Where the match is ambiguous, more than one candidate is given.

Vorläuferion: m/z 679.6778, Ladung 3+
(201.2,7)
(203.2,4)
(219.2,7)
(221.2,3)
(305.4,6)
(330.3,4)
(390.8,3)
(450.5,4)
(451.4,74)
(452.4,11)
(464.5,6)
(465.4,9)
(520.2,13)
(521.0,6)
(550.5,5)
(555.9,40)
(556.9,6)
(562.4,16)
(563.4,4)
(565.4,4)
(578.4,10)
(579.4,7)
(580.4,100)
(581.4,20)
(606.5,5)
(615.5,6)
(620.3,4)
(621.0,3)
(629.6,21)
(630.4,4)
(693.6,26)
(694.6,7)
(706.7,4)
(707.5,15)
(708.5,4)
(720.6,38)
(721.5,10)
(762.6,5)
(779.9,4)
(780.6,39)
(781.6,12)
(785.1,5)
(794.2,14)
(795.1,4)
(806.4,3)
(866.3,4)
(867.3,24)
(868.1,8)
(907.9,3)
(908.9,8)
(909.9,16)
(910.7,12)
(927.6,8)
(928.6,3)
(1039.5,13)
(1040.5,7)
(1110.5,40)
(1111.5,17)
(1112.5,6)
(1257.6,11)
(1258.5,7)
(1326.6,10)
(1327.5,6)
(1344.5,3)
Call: [+304.2054]-C[+57.0215]LEC[+57.0215]GDAFSLEK[+304.2054] - firm, 99%
Calculated mass: 2036.0168 Da | Share of listed intensity explained: 77% | Stretches of unproven order: C4-D6
Explained peaks:
ion	m/z
y1	451.4
y2	580.4
y3	693.6
y4	780.6
y4²⁺	390.8
y5	927.6
y5²⁺	464.5
b1	465.4
b2	578.4
b3	707.5
b6	1039.5
b6²⁺	520.2
b7	1110.5
b7²⁺	555.9
b8	1257.6
b8²⁺	629.6
b11²⁺	794.2
y2-H2O	562.4
y4-H2O	762.6
b9-H2O	1326.6
b10-H2O²⁺	720.6
b11-H2O²⁺	785.1
a2	550.5
y1 M+1	452.4
y2-H2O M+1	563.4
y2 M+1	581.4
y3 M+1	694.6
b3 M+1	708.5
y4 M+1	781.6
y5 M+1	928.6
b6 M+1	1040.5
b7 M+1	1111.5
b8 M+1	1258.5
b9-H2O M+1	1327.5

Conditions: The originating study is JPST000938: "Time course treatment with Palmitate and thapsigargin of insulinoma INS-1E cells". The sample was taken from Rattus rattus. Experimental condition: material: INS-1E insulinoma cells; strain: INS-1E. The digestion used trypsin. Which instrument and fragmentation? LTQ Orbitrap Velos and CID. The fragment scans are low resolution (about ±0.5 m/z).